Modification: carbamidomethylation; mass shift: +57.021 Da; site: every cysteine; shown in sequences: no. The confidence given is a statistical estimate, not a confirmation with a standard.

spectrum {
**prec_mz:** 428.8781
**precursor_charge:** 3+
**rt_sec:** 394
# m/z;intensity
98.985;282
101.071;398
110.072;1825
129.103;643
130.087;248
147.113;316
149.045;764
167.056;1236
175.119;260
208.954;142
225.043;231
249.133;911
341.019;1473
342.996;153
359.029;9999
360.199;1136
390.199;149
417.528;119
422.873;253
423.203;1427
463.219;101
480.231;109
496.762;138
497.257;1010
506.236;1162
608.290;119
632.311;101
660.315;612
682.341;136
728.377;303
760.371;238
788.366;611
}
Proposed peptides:
- REYGPGQHGQR	0.99
Modified residues: none
Molecular formula: C53H81N21O17
Intensity explained: 40%
Backbone bonds with an ion: 6 of 10
Residues the ladder does not order: R1-G4, G9-Q10
Fragment ions: {"101.07": "immonium Q", "110.07": "immonium H", "175.12": "y(1)", "249.13": "y(4) 2+", "360.20": "y(3)", "390.20": "y(7) 2+", "422.87": "precursor-H2O 3+", "423.20": "precursor-NH3 3+", "463.22": "b(8) 2+", "480.23": "y(4)-NH3", "497.26": "y(4)", "506.24": "b(4)", "608.29": "y(5)-NH3", "632.31": "a(6)", "660.32": "b(6)", "682.34": "y(6)", "760.37": "a(7)", "788.37": "b(7)"}

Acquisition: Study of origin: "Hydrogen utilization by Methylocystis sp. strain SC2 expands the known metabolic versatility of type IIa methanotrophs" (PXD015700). Source species: Methylocystis hydrogenophila. Conditions of this sample: strain: SC2; material: cells. Enzyme: trypsin. Measurements were performed with Q Exactive as the instrument.